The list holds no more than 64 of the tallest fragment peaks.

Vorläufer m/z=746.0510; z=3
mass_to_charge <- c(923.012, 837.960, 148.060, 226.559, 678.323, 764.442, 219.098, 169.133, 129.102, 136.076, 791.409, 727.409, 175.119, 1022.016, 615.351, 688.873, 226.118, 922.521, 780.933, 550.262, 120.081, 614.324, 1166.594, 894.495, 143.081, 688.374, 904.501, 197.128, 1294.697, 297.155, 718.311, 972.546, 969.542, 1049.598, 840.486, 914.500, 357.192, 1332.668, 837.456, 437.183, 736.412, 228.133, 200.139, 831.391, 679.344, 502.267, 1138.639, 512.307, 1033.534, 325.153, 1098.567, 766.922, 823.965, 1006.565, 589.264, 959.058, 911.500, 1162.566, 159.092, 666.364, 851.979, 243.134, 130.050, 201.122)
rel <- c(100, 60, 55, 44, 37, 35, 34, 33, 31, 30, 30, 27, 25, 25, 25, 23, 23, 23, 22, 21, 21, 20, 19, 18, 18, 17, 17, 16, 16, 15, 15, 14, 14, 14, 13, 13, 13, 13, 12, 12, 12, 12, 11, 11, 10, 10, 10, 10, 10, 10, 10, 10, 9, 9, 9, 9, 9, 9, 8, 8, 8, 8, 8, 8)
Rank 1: MKELIPQAYEELIQIM(ox)DR
Confidence: confident, 99%
PTMs: oxidation on M16
Molecular formula: C98H162N24O31S2
Explained intensity: 29%
Protein: Pyruvate, phosphate dikinase (Ferpe_0884, H9UBV4)
Protein positions: 299-316
Protein's organism: Fervidobacterium pennivorans
Observed mass: 2235.131 Da
Order taken from the database: M1-L4, P6-A8, M16-D17
Fragment assignments: y1 (175.119), y3 (437.183), y3^2 (219.098), y4 (550.262), y5 (678.323), y6 (791.409), y7 (904.501), y8 (1033.534), y9 (1162.566), b4 (502.267), b5 (615.351), b8 (911.500), b11 (1332.668), y5-64 (614.324), y6-64 (727.409), int PQA (297.155), int PQAYE (589.264), Y immonium (136.076)

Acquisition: Sample: Fervidobacterium pennivorans DSM 9078. The sample: strain: DSM 9078; genome: CP003260. Proteins were digested with trypsin. Measured on Orbitrap Exploris 480.